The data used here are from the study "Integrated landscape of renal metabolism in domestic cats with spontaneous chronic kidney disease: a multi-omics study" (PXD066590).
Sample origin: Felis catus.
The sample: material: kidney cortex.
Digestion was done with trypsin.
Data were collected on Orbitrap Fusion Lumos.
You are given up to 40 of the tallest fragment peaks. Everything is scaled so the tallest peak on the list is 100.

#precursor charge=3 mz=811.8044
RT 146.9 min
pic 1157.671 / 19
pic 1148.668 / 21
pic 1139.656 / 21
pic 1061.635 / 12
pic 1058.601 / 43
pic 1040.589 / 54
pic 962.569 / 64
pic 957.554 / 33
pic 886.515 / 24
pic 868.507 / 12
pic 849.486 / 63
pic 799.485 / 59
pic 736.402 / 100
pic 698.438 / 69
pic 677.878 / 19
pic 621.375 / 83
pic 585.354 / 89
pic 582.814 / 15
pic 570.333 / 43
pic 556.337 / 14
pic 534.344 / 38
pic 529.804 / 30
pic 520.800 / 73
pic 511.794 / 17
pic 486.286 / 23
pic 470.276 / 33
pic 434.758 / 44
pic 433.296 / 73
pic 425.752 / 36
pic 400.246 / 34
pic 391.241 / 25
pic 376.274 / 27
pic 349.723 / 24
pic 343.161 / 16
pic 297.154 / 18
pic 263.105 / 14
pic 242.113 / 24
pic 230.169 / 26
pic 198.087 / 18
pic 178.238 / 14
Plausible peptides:
1. [TMT6plex]-AGGAVLTSATVQSVLLDSTGK[TMT6plex]: 99%
Mods: a TMT 6/10/11-plex tag on the N-terminus and a TMT 6/10/11-plex tag on K21
Calculated monoisotopic mass: 2432.3892 Da
Precursor mass error: +0.9 ppm
Explained intensity: 65%
Protein: All-trans-retinol 13,14-reductase (RETSAT, A0ABI7W0M5)
Order not shown by the fragments: A1-A4
Peaks accounted for: y5 = 736.402 | b5 = 585.354 | y4 = 621.375 | y2 = 433.296 | b6 = 698.438 | y7 = 962.569 | y6 = 849.486 | b7 = 799.485 | b10-18 = 1040.589 | b10 = 1058.601 | y3 = 534.344 | b9 = 957.554 | y1 = 376.274 | cleaved tag = 230.169 | b8 = 886.515 | b4 = 486.286 | y9 = 1148.668 | b11-18 = 1139.656 | b11 = 1157.671 | b8-18 = 868.507 | y8 = 1061.635